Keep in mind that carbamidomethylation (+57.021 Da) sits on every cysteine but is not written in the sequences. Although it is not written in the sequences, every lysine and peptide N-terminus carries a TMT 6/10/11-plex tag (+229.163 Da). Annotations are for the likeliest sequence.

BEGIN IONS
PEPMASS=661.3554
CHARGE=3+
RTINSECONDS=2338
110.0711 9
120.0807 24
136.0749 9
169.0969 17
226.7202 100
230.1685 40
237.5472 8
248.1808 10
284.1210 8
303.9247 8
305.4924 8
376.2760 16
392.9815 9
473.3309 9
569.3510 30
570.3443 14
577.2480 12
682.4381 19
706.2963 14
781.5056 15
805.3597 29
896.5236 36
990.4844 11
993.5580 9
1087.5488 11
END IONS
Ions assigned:
577.2480  y_4
706.2963  y_5 +E
805.3597  y_6 +V
569.3510  b_3 +PLE
682.4381  b_4 +L
781.5056  b_5 +V
896.5236  b_6 +D
993.5580  b_7 +P
284.1210  internal DPA
230.1685  tag ion
570.3443  b_3 iso1
Shortlist:
1. PLELVDPAIVENCQR: 0.99
Mods: only the fixed ones | Calculated monoisotopic mass: 1981.0506 Da | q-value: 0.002 | Neutral mass: 1981.044 Da

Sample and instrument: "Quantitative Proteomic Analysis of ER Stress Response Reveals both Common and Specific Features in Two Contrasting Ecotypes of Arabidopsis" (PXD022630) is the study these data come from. Material from Arabidopsis thaliana was analysed. Experimental condition: material: whole seedlings. Proteins were proteolysed with trypsin. Fragmentation by HCD; spectra measured on Q Exactive.